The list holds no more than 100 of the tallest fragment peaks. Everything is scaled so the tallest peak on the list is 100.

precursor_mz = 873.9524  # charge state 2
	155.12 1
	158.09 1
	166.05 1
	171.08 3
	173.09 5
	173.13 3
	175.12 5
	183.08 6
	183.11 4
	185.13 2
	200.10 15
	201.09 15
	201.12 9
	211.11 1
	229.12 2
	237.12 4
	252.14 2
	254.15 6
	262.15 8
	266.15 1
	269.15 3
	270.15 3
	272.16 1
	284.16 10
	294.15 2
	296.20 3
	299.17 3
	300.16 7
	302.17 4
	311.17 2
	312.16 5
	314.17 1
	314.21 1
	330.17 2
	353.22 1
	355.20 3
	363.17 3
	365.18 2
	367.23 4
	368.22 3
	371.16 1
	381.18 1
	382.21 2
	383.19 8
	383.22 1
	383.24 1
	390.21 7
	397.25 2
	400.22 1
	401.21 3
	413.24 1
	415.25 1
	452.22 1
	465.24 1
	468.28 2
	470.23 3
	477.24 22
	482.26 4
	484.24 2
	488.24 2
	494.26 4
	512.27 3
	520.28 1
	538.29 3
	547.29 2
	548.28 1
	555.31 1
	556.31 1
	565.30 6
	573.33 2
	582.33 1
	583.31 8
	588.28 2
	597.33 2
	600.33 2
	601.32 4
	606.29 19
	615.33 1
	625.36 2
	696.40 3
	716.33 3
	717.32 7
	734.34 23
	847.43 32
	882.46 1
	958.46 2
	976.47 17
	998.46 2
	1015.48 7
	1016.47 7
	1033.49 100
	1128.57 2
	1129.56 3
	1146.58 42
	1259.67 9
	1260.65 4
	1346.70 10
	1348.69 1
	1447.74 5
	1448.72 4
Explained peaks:
175.12,y1 +R
262.15,y2 +S
390.21,y3 +Q
477.24,y4 +S
606.29,y5 +E
734.34,y6 +Q
847.43,y7 +L
976.47,y8 +E
1033.49,y9 +G
1146.58,y10 +L
1259.67,y11 +L
1346.70,y12 +S
1447.74,y13 +T
201.09,b2 +AQ(+0.98)
300.16,b3 +V
401.21,b4 +T
488.24,b5 +S
601.32,b6 +L
158.09,y1-NH3
588.28,y5-H2O
716.33,y6-H2O
717.32,y6-NH3
958.46,y8-H2O
1015.48,y9-H2O
1016.47,y9-NH3
1128.57,y10-H2O
1129.56,y10-NH3
183.08,b2-H2O
383.19,b4-H2O
470.23,b5-H2O
583.31,b6-H2O
696.40,b7-H2O
882.46,b9-H2O
173.09,a2
272.16,a3
573.33,a6
173.13,internal-VT-CO
183.11,internal-VT-H2O
201.12,internal-VT
229.12,internal-Q(+0.98)V
284.16,internal-TSL-H2O
296.20,internal-SLL-H2O
302.17,internal-TSL
312.16,internal-Q(+0.98)VT-H2O
314.21,internal-SLL
330.17,internal-Q(+0.98)VT
413.24,internal-LLGE
415.25,internal-TSLL
Top hit: AQ(+0.98)VTSLLGELQESQSR
Assignment confidence: 99%
PTMs: deamidation on Q2
Formula: C72H123N21O29
Calculated mass: 1745.8796 Da
Error: +6.1 ppm
Intensity explained: 78%
Species: Homo sapiens
Precursor neutral mass: 1745.890 Da
Residues whose order the peaks leave open: A1-Q2

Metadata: Species sampled: Homo sapiens. Proteins were cut into peptides with trypsin. Fragmentation type: HCD.